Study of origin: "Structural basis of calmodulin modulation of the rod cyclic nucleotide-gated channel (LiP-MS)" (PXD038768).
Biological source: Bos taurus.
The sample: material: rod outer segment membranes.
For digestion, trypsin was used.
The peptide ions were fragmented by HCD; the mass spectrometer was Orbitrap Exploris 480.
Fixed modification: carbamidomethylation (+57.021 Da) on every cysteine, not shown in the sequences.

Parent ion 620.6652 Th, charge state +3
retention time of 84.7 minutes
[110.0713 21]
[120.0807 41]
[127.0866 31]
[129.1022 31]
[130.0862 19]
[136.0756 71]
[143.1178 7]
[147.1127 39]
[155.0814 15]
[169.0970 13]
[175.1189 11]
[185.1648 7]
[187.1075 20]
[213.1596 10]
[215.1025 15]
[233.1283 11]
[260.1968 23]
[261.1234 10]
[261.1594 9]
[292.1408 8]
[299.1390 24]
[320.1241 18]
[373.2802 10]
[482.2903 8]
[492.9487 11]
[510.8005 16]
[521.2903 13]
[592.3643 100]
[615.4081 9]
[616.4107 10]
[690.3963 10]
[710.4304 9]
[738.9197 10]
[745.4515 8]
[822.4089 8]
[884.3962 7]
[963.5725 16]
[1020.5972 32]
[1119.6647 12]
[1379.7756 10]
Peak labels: immonium H at 110.07, GP-CO internal at 127.09, immonium Y at 136.08, GP internal at 155.08, y1 at 175.12, PY-CO internal at 233.13, PY internal at 261.12, a2 at 299.14, y9++ at 482.29, y14+++ at 492.95, y10++ at 510.80, y13++ at 690.40, y6 at 710.43, y14++ at 738.92, y9 at 963.57, y10 at 1020.60, y11 at 1119.66, y13 at 1379.78
Best candidate: YYGPPYVGPGVTHVVVR
Conf.: 90%
Also possible: none
Formula: C89H130N22O22 | Calculated mass: 1858.9730 Da | Precursor error: +0.4 ppm | Matched intensity: 43% | Protein match: Pleckstrin homology domain containing B1 (PLEKHB1, A0ABZ3NNR8) | Protein positions: 268-284 | Organism: Bos taurus